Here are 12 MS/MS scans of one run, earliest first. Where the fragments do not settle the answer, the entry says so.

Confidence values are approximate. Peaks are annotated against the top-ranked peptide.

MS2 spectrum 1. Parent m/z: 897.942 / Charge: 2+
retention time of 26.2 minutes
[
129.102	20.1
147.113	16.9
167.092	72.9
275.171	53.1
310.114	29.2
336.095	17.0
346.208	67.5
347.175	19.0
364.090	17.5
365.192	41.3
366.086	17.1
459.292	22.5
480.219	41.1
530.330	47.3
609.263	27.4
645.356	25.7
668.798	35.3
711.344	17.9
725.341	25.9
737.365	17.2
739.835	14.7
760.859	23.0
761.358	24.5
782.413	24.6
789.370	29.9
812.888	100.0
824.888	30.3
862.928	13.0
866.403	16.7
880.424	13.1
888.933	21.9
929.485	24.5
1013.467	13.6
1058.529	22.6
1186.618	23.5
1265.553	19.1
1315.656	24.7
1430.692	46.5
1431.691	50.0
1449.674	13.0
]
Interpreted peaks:
147.11,y1
275.17,y3
346.21,y4
459.29,y5
530.33,y6
645.36,y7
782.41,y8
929.49,y9
1058.53,y10
1186.62,y11
1315.66,y12
1430.69,y13
812.89,y14²⁺
365.19,b3
480.22,b4
609.26,b5
866.40,b7
1013.47,b8
1265.55,b10
668.80,b11²⁺
1449.67,b12
725.34,b12²⁺
760.86,b13²⁺
789.37,b14²⁺
824.89,b15²⁺
129.10,y1-H2O
888.93,precursor-H2O²⁺
310.11,internal H[Carbamidomethyl]D
761.36,b13²⁺ 13C
1431.69,y13 13C
Candidates: {"AVH[Carbamidomethyl]DEKEFHDALAGAK": 0.70, "something else": 0.30}

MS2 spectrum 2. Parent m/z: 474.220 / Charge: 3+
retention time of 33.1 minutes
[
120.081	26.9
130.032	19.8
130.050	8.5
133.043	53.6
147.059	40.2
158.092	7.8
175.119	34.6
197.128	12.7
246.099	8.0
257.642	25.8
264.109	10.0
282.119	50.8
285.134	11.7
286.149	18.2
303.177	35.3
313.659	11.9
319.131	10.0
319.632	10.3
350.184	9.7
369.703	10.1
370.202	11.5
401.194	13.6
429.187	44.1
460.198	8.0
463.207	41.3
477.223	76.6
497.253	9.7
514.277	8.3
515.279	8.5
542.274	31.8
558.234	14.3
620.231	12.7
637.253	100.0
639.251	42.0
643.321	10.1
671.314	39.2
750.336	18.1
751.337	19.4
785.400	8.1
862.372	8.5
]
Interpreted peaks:
175.12,y1
303.18,y2
477.22,y3
637.25,y4
319.13,y4²⁺
750.34,y5
282.12,b3
429.19,b4
542.27,b5
671.31,b6
158.09,y1-NH3
286.15,y2-NH3
460.20,y3-NH3
620.23,y4-NH3
264.11,b3-H2O
401.19,a4
514.28,a5
643.32,a6
285.13,internal HF
120.08,F immonium
133.04,C(cam) immonium
Candidates: {"GSHFIELC[Carbamidomethyl]C[Propionamide]QR": 0.90}

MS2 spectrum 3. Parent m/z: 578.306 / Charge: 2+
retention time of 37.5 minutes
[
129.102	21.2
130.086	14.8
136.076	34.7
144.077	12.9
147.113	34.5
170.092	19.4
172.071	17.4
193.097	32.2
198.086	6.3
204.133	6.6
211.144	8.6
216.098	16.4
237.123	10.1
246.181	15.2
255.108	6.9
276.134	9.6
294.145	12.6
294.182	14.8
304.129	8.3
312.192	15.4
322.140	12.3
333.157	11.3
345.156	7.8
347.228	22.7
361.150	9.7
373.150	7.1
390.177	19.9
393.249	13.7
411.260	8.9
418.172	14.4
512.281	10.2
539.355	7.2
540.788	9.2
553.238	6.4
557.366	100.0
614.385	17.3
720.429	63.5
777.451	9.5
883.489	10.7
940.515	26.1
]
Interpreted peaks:
147.11,y1
246.18,y2
347.23,y3
557.37,y5
720.43,y6
883.49,y7
172.07,b2
129.10,y1-H2O
130.09,y1-NH3
539.36,y5-H2O
512.28,y9-H2O²⁺
255.11,b3-H2O
418.17,b4-H2O
144.08,a2
211.14,internal PL
294.18,internal PLT-H2O
304.13,internal GTY-H2O
312.19,internal PLT
322.14,internal GTY
411.26,internal PLTV
136.08,Y immonium
Candidates: {"[Carbamidomethyl]-GGTYYPLTVK": 0.70, "something else": 0.30}

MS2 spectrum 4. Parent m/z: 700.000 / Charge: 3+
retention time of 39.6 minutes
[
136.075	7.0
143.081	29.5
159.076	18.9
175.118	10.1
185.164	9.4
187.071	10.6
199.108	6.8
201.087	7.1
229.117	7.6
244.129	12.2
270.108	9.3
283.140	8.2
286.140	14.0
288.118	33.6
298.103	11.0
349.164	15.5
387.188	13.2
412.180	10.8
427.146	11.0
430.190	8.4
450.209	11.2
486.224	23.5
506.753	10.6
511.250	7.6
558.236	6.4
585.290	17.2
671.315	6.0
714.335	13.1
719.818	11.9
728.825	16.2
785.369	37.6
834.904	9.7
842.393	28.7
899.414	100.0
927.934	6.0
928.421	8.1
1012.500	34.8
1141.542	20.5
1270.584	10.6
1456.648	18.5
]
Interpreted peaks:
175.12,y1
286.14,y4²⁺
834.90,y15²⁺
899.41,y16²⁺
927.93,y17²⁺
143.08,b2
244.13,b3
430.19,b5
283.14,b4-H2O
412.18,b5-H2O
270.11,internal TGE-H2O
288.12,internal TGE
Candidates: {"AATGEIIS[Formyl]AEELGGAEVHC[Carbamidomethyl]R": 0.30, "something else": 0.70}

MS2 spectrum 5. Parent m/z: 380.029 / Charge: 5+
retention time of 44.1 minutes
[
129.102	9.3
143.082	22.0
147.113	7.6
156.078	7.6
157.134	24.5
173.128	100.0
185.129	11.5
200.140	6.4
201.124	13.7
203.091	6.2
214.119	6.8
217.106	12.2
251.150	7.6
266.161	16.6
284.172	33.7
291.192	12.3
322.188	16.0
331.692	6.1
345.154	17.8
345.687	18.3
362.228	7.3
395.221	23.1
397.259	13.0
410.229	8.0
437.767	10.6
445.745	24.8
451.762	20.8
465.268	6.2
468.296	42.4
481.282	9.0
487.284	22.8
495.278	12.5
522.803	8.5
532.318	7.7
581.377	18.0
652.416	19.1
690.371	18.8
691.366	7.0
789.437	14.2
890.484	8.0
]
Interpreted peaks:
147.11,y1
284.17,y2
397.26,y3
468.30,y4
581.38,y5
291.19,y5²⁺
652.42,y6
362.23,y7²⁺
201.12,b2
410.23,b7²⁺
890.48,b8
445.75,b8²⁺
495.28,b9²⁺
129.10,y1-H2O
266.16,y2-H2O
173.13,a2
143.08,internal AA
157.13,internal IA-CO
185.13,internal IA
214.12,internal AAA
251.15,internal LH
322.19,internal ALH
690.37,internal PQHK[Carbamidomethyl]AA
Candidates: {"SLPQHK[Carbamidomethyl]AAVIAAAIALHK": 0.45, "SLPQH[Carbamidomethyl]KAAVIAAAIALHK": 0.25, "something else": 0.30}
These differ only in where the modification sits.

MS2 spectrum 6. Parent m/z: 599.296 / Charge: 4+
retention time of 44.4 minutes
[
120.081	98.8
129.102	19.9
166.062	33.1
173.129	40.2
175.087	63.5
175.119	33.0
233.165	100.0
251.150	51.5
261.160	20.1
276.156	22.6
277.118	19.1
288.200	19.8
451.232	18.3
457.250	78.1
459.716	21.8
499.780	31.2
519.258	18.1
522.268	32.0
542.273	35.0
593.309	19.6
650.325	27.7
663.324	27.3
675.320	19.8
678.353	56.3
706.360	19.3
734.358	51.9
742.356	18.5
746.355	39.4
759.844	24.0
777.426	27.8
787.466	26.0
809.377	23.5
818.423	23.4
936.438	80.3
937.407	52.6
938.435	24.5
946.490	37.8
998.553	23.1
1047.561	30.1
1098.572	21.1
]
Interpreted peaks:
175.12,y1
451.23,y3
678.35,y5
777.43,y6
1047.56,y9
522.27,b4
650.33,b5
759.84,b13²⁺
809.38,b14²⁺
734.36,y13-NH3²⁺
120.08,F immonium
Candidates: {"[Carbamidomethyl]-HVEVQIM[Oxidation]ADNHGNVVNLFER": 0.15, "H[Carbamidomethyl]VEVQIM[Oxidation]ADNHGNVVNLFER": 0.15, "HVE[Carbamidomethyl]VQIM[Oxidation]ADNHGNVVNLFER": 0.05, "something else": 0.65}
These differ only in where the modification sits.

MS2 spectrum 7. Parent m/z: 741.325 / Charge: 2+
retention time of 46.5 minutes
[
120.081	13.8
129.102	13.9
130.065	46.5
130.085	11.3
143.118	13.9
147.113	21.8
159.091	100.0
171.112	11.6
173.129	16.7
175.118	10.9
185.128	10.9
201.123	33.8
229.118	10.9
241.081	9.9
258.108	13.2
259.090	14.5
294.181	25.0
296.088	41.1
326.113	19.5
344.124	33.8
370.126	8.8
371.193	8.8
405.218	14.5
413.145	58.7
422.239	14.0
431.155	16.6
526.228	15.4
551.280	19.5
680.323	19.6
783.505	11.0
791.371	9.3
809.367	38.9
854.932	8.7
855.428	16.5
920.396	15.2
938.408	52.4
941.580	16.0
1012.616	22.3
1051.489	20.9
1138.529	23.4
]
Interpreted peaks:
147.11,y1
294.18,y2
422.24,y3
551.28,y4
680.32,y5
809.37,y6
938.41,y7
1051.49,y8
1138.53,y9
344.12,b2
431.16,b3
129.10,y1-H2O
130.09,y1-NH3
920.40,y7-H2O
326.11,b2-H2O
413.15,b3-H2O
526.23,b4-H2O
173.13,internal SL-CO
201.12,internal SL
241.08,internal EE-H2O
258.11,internal EQ
259.09,internal EE
120.08,F immonium
159.09,W immonium
Candidates: {"[Formyl]-EWSLEEEEQFK": 0.85, "something else": 0.15}

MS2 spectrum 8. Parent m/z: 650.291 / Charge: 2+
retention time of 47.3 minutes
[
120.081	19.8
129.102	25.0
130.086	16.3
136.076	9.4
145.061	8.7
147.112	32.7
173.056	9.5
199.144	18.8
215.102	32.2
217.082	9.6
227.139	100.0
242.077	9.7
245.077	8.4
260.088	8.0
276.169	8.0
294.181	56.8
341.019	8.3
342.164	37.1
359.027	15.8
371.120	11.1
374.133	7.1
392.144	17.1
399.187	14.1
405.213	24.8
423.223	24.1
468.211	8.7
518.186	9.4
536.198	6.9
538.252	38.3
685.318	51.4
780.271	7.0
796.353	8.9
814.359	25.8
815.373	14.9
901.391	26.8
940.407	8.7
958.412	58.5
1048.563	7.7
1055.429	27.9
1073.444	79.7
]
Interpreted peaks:
147.11,y1
294.18,y2
423.22,y3
538.25,y4
685.32,y5
814.36,y6
901.39,y7
958.41,y8
1073.44,y9
227.14,b2
342.16,b3
399.19,b4
129.10,y1-H2O
130.09,y1-NH3
276.17,y2-H2O
405.21,y3-H2O
796.35,y6-H2O
940.41,y8-H2O
1055.43,y9-H2O
468.21,b5-H2O
199.14,a2
145.06,internal GS
173.06,internal DG
215.10,internal VD
217.08,internal SE
242.08,internal DGS-H2O
245.08,internal DE
260.09,internal DGS
374.13,internal EFD-H2O
392.14,internal EFD
120.08,F immonium
Candidates: {"[Formyl]-VVDGSEFDEFK": 0.90}

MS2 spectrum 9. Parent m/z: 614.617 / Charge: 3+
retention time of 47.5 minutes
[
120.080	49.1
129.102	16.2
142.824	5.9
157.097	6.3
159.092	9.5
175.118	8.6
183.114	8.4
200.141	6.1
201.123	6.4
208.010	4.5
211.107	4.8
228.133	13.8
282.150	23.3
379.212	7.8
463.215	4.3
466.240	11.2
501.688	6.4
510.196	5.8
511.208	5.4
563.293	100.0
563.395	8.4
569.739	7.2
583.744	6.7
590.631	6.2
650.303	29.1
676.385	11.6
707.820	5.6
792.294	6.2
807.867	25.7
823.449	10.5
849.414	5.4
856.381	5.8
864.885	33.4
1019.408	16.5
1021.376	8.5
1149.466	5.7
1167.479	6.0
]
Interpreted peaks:
175.12,y1
379.21,y3
466.24,y4
563.29,y5
282.15,y5²⁺
676.39,y6
823.45,y7
650.30,y11²⁺
707.82,y12²⁺
807.87,y14²⁺
864.89,y15²⁺
228.13,b2
1019.41,b9
856.38,y15-NH3²⁺
211.11,b2-NH3
1149.47,b10-NH3
200.14,a2
120.08,F immonium
Candidates: {"INAEDPQNDFLPSFGR with a sodium ion in place of a proton (+21.982 Da); the site is not settled": 0.90}

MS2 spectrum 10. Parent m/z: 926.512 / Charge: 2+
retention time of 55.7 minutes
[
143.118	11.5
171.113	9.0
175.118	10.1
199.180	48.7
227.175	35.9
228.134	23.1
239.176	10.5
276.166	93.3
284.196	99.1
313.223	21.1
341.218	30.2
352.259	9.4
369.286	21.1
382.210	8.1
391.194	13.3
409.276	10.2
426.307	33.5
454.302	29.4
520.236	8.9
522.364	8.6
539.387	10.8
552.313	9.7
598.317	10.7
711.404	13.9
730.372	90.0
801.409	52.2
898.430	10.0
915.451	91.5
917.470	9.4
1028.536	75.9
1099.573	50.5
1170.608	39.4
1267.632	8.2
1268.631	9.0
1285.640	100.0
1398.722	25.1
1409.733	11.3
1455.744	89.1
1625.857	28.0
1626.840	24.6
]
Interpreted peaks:
175.12,y1
276.17,y2
391.19,y3
520.24,y4
730.37,y6
801.41,y7
915.45,y8
1028.54,y9
1099.57,y10
1170.61,y11
1285.64,y12
1398.72,y13
1455.74,y14
1625.86,y16
227.18,b2
284.20,b3
454.30,b5
898.43,y8-NH3
1267.63,y12-H2O
199.18,a2
426.31,a5
143.12,internal LG-CO
171.11,internal LG
228.13,internal LN
341.22,internal LGLG
1268.63,y12-H2O 13C
Candidates: {"ILGLGLS[Formyl]AALNAPIEDTR": 0.90}

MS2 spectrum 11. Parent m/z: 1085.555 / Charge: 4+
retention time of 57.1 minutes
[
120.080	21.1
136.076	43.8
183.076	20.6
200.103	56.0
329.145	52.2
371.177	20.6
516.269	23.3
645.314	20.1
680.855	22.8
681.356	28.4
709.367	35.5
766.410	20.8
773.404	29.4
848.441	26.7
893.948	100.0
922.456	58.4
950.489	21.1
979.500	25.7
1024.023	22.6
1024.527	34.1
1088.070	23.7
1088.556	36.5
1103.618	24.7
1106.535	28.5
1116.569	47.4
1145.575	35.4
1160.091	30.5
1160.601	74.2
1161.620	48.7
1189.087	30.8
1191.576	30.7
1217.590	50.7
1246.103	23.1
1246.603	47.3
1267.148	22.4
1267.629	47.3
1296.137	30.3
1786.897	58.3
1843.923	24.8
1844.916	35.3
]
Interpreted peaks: nothing assigned
Candidates: no reliable match

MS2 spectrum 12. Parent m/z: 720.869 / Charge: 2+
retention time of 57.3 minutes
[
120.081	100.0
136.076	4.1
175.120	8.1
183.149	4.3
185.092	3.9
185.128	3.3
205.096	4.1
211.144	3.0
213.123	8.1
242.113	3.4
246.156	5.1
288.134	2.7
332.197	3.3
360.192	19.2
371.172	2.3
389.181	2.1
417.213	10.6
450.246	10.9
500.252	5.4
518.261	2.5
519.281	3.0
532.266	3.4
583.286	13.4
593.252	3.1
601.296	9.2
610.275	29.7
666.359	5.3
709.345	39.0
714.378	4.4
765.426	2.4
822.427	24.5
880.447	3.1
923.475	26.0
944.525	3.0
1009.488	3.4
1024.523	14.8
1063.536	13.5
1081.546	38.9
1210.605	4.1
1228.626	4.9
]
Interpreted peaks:
175.12,y1
246.16,y2
450.25,y4
610.28,y5
709.35,y6
822.43,y7
923.48,y8
1024.52,y9
1081.55,y10
213.12,b2
360.19,b3
417.21,b4
518.26,b5
593.25,y5-NH3
1063.54,y10-H2O
532.27,y10-H2O²⁺
1210.61,y11-H2O
500.25,b5-H2O
601.30,b6-H2O
714.38,b7-H2O
185.13,a2
332.20,a3
205.10,internal FG
120.08,F immonium
Candidates: {"[Formyl]-ALFGTTLVC[Carbamidomethyl]GFAR": 0.85, "something else": 0.15}

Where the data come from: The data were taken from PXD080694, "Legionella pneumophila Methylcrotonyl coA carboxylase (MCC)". The study covers Legionella pneumophila subsp. pneumophila and Legionella pneumophila subsp. pneumophila str. Philadelphia 1. Endogenous methylcrotonyl-CoA carboxylase from Legionella pneumophila was purified by affinity chromatography and resolved by SDS-PAGE. Excised gel bands were analysed by mass spectrometry to confirm the protein components identified in the cryo-EM structure. Sample conditions: strain: Philadelphia 1 (ATCC 33152); extract: StrepXT affinity purification, SDS-PAGE gel band. The protease here was trypsin. Note that the instrument was Orbitrap Exploris 240.